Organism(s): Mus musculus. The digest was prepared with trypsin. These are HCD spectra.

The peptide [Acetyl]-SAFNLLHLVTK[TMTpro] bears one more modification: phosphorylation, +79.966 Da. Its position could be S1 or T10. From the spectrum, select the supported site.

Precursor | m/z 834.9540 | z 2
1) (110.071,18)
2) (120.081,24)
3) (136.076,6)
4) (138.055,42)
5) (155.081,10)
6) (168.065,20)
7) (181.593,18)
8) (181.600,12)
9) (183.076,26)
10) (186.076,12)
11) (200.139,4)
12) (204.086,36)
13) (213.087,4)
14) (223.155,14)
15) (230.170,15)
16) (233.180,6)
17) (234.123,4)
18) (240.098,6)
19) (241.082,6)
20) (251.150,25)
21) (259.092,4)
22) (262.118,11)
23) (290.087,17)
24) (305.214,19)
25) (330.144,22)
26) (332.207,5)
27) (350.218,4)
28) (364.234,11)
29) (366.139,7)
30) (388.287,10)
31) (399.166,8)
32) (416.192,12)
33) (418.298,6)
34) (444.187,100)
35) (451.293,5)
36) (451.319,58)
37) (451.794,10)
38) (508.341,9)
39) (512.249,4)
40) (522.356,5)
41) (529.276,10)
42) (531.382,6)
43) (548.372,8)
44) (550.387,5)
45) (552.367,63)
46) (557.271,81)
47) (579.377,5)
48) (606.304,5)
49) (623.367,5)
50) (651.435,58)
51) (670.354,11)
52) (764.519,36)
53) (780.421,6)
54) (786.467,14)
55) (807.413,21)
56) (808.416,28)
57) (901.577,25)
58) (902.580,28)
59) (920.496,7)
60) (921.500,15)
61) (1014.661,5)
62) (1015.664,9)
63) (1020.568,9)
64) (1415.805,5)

S1, not T10, is consistent with y2 at 552.367, y3 at 651.435 and y4 at 764.519. The modified site is S1, giving [Acetyl]-S[Phospho]AFNLLHLVTK[TMTpro].

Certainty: high, 99%
Explained peaks: y1 +K[TMTpro] = 451.319; y2 +T = 552.367; y3 +V = 651.435; y4 +L = 764.519; y5 +H = 901.577; y5²⁺ = 451.293; y6 +L = 1014.661; b2-H3PO4 = 183.076; b3-H3PO4 = 330.144; b4-H3PO4 = 444.187; b5-H3PO4 = 557.271; b6-H3PO4 = 670.354; b7-H3PO4 = 807.413; b8-H3PO4 = 920.496; internal-LH-CO = 223.155; internal-FN-CO = 234.123; internal-LH = 251.150; internal-FN = 262.118; internal-HLV = 350.218; internal-LLH = 364.234; immonium H = 110.071; immonium F = 120.081; tag ion = 305.214; y5 M+1 = 902.580